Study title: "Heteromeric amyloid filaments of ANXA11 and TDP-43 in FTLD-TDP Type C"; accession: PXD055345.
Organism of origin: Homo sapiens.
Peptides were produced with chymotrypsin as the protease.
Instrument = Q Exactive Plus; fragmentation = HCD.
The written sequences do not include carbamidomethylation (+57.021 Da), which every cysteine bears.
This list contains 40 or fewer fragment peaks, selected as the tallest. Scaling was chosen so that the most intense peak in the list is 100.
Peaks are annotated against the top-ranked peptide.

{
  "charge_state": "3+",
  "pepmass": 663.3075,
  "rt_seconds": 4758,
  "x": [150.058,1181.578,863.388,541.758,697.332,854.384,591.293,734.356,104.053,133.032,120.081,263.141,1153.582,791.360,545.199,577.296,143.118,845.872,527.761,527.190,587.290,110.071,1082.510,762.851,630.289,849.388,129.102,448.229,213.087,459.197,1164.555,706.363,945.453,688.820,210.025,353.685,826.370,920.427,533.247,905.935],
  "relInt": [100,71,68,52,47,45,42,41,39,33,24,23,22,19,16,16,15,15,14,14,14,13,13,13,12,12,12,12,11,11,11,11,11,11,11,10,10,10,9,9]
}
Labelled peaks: 150.06 is y1+, 263.14 is y2+, 587.29 is b6+, 734.36 is b7+, 945.45 is b10+, 1082.51 is b11+, 541.76 is b11++, 1181.58 is b12+, 591.29 is b12++, 697.33 is b14++, 762.85 is b15++, 791.36 is b16++, 863.39 is b18++, 533.25 is b11-NH3++, 1164.56 is b12-NH3+, 688.82 is b14-NH3++, 826.37 is b17-NH3++, 854.38 is b18-H2O++, 706.36 is a7+, 1153.58 is a12+, 213.09 is internal PD, 448.23 is internal PGGHV, 545.20 is internal PDMGSG, 104.05 is Imm-M, 110.07 is Imm-H, 120.08 is Imm-F
Possible sequences:
  QRTGGSFPGGHVPDMGSGLM (secure, 99%)
Formula: C83H130N26O27S2; Calculated monoisotopic mass: 1986.9040 Da; Share of listed intensity explained: 80%; Backbone bonds with an ion: 10 of 19; Protein match: Myelin expression factor 2 (MYEF2, Q9P2K5); Observed mass: 1986.901 Da